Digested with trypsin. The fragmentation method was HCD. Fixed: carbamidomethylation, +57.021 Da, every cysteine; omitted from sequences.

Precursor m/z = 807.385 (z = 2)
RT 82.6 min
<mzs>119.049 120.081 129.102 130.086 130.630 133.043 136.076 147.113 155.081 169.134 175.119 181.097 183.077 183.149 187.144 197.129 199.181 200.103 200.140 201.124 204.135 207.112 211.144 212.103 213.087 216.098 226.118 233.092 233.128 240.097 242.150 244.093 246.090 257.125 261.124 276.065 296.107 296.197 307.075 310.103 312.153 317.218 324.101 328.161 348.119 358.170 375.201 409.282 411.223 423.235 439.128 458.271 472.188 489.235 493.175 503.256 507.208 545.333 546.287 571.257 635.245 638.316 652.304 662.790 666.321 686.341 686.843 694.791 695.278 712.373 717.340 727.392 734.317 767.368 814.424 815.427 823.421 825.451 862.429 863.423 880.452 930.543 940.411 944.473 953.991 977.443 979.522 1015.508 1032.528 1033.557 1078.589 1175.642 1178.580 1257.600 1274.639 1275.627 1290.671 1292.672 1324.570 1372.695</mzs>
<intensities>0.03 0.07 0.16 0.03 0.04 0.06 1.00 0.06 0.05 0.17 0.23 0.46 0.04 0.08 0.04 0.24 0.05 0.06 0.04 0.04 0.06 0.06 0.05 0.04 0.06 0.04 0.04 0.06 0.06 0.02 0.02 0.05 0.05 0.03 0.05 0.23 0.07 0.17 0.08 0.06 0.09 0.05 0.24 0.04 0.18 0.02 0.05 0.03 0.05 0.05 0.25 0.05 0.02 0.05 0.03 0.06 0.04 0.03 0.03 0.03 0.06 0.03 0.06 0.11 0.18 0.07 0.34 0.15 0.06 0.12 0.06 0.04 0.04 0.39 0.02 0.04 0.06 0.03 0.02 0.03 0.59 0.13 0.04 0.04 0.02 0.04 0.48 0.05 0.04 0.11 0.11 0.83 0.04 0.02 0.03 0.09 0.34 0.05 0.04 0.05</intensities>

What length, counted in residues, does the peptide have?
13 residues.

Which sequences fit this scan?
YCDPVVLTYQAER [near certain]

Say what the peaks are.
136.076 -> imm Y; 1175.642 -> y10; 880.452 -> y7; 979.522 -> y8; 767.368 -> y6; 1290.671 -> y11; 439.128 -> b3; 197.129 -> internal PV; 324.101 -> b2; 175.119 -> y1; 276.065 -> internal CD; 666.321 -> y5; 169.134 -> internal PV-28; 296.197 -> internal PVV; 1078.589 -> y9; 312.153 -> internal DPV; 296.107 -> a2; 200.103 -> internal QA; 635.245 -> b5; 717.340 -> y12-17^2; 213.087 -> internal DP; 133.043 -> imm C(cam); 503.256 -> y4; 411.223 -> internal DPVV; 375.201 -> y3; 734.317 -> b6; 409.282 -> internal PVVL; 863.423 -> y7-17; 472.188 -> internal CDPV; 358.170 -> y3-17

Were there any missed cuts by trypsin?
None present.

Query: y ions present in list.
y1, y3, y4, y5, y6, y7, y8, y9, y10 and y11.

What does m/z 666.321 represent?
The peak at m/z 666.321 belongs to y5, i.e. the last 5 residues (YQAER), charge 1+.

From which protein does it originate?
CCR4-NOT transcription complex subunit 1 (Cnot1, Q6ZQ08), residues 1539 to 1551.